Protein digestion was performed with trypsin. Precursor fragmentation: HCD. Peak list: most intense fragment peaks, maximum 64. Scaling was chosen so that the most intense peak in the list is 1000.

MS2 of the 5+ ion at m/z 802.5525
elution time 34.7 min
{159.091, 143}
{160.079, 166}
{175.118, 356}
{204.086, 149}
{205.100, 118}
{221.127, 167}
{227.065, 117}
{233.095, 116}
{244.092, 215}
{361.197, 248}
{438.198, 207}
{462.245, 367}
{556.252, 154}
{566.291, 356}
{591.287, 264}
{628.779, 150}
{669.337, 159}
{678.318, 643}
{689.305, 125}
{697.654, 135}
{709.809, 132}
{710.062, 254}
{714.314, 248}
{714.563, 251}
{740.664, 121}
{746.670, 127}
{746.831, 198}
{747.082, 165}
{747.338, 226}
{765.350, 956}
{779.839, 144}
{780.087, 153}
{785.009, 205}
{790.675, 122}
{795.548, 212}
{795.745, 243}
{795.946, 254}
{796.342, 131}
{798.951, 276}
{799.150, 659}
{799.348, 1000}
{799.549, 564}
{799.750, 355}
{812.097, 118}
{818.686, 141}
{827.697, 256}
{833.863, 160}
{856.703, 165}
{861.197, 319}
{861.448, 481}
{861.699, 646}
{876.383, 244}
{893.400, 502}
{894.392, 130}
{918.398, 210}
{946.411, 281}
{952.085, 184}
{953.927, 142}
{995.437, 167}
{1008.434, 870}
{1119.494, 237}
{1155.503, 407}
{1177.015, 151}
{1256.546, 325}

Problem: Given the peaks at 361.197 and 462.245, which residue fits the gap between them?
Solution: Between the peaks lies a gap of 101.048, matching threonine (T), for which the residue mass is 101.048.

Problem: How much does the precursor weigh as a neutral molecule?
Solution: The expression (m/z − 1.00728) × 5 evaluates to 4007.726 Da.

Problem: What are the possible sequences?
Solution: MTVSHLWFDN(+0.98)HIHTADTTEDQSGQTFDQSSETWR
Certainty: fairly confident

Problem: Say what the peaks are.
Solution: 159.091 [imm W], 175.118 [y1], 205.100 [a2], 233.095 [b2], 244.092 [int DQ], 361.197 [y2], 438.198 [y7-H2O^2], 462.245 [y3], 556.252 [b5], 591.287 [y4], 628.779 [y10^2], 669.337 [b6], 678.318 [y5], 746.670 [b19^3], 747.338 [y6-H2O], 765.350 [y6], 785.009 [b20^3], 798.951 [p-H2O^5], 799.150 [p-NH3^5], 799.348 [p-NH3^5+i], 799.549 [p-NH3^5+2i], 799.750 [p-NH3^5+3i], 827.697 [b21^3], 856.703 [b22^3], 876.383 [y7-NH3], 918.398 [b24^3], 952.085 [b25^3], 953.927 [b16^2], 1008.434 [y8], 1119.494 [b19^2], 1155.503 [y9], 1177.015 [b20^2], 1256.546 [y10]

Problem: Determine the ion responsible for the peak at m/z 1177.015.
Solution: Peak m/z 1177.015 -> b20^2: the first 20 residues (MTVSHLWFDNHIHTADTTED), charge 2+.

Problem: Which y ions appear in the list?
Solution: y1, y2, y3, y4, y5, y6, y8, y9 and y10.